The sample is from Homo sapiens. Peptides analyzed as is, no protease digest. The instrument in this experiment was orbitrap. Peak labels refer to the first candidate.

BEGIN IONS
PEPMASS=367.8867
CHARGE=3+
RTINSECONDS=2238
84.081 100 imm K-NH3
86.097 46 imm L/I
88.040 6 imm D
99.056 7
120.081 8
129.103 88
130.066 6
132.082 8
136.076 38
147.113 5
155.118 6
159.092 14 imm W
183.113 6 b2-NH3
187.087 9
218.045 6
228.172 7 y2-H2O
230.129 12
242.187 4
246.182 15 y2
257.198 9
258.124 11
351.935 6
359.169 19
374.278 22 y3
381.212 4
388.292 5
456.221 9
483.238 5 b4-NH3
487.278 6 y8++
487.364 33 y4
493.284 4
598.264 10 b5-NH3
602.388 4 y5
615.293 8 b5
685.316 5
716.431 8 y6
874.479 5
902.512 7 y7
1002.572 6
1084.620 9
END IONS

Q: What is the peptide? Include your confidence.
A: KAWNDIKKV
P(correct): 0.99
Could also be: none found

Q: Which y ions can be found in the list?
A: y2, y3, y4, y5, y6, y7 and y8.

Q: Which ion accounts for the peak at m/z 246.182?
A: Peak m/z 246.182 -> y2: the last 2 residues (KV), charge 1+.

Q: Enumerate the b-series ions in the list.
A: b5.

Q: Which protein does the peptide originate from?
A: Large ribosomal subunit protein uL4 (RPL4, P36578), residues 175 to 183.